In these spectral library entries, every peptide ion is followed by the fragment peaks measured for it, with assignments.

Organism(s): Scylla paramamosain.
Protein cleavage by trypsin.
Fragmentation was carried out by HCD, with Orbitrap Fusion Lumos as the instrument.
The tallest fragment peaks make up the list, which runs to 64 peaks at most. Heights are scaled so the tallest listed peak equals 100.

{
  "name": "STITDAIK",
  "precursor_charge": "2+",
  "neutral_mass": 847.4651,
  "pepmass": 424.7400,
  "peak_list": [[701.3927, 5], [660.3922, 25, "y6"], [588.3096, 29], [570.2983, 4], [547.3083, 66, "y5"], [529.2978, 4, "y5-H2O"], [486.2921, 4], [484.2400, 4], [459.2671, 10], [446.2607, 19, "y4"], [401.2030, 40, "int ITDA"], [383.1924, 6], [373.2082, 25], [364.1252, 9], [363.1411, 4], [355.1973, 11], [343.1738, 5], [331.2339, 29, "y3"], [330.1659, 42, "int ITD"], [312.1555, 20, "int ITD-H2O"], [303.1453, 6], [300.1555, 4, "int DAI"], [288.2029, 6], [288.1190, 100, "int TDA"], [284.1604, 5, "b3-H2O"], [270.1087, 4, "int TDA-H2O"], [260.1969, 30, "y2"], [256.1653, 7], [249.0981, 7], [244.1656, 8], [242.1861, 5, "y2-H2O"], [235.1189, 9], [233.1649, 16], [225.0982, 8], [221.1035, 4], [217.0819, 45], [215.1390, 17], [201.1233, 7], [197.1284, 17], [193.0969, 4], [191.1178, 4], [189.0869, 28, "b2"], [187.1440, 48], [187.0712, 5], [183.1127, 4], [175.1189, 22], [173.1284, 20], [171.0764, 14, "b2-H2O"], [169.1335, 7], [161.0921, 47, "a2"], [158.0924, 7], [157.1335, 13], [147.1128, 50, "y1"], [145.0970, 5], [143.0815, 49], [136.0757, 14], [130.0863, 28, "y1-NH3"], [129.1023, 28, "y1-H2O"], [127.0867, 5], [120.0808, 60], [116.0707, 81], [115.0867, 4], [110.0714, 24], [101.0710, 5]]
}
Estimated confidence: 99%